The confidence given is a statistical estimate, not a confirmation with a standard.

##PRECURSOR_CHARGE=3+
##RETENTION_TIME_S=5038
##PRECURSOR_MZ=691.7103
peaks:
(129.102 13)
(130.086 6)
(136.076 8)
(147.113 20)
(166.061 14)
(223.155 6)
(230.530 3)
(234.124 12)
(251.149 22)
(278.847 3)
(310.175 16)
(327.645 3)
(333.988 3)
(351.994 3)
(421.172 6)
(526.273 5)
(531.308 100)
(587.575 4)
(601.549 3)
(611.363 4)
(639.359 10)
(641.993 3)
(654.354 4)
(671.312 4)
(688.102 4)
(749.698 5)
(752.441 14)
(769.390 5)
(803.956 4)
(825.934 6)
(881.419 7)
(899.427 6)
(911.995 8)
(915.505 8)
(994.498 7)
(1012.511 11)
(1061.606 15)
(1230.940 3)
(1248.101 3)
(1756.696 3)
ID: IHTDFGIIDPRSGQILYK, 0.90
Precursor error: +1.7 ppm | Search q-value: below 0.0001 | Order not fixed by the main ion series: I1-H2, T3-D4, F5-G6, I7-D9, P10-Q14
What each peak is: y_1-H2O at 129.10; y_1-NH3 at 130.09; Y immonium at 136.08; y_1 at 147.11; a_2 at 223.16; b_2 at 251.15; y_2 at 310.18; int(TDFG) at 421.17; int(PRSGQ) at 526.27; y_9++ at 531.31; int(PRSGQI) at 639.36; b_6 at 671.31; b_14++ at 769.39; y_14++ at 803.96; b_15++ at 825.93; y_16++ at 912.00; b_9-H2O at 994.50; b_9 at 1012.51; y_9 at 1061.61

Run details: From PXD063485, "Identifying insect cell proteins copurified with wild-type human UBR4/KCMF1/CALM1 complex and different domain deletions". Sample organism: Trichoplusia ni. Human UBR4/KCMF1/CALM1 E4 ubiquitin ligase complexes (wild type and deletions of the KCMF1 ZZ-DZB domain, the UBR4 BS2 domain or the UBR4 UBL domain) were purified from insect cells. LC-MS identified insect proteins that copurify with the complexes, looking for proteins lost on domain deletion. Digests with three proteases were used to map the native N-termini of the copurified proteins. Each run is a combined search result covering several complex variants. Sample details: strain: High Five cells; material: purified recombinant human UBR4/KCMF1/CALM1 complex with copurified insect proteins; extract: HisTrap affinity and size-exclusion purification. The proteins underwent trypsin digestion. The mass spectrometer used was Orbitrap Exploris 480, with HCD as the fragmentation method.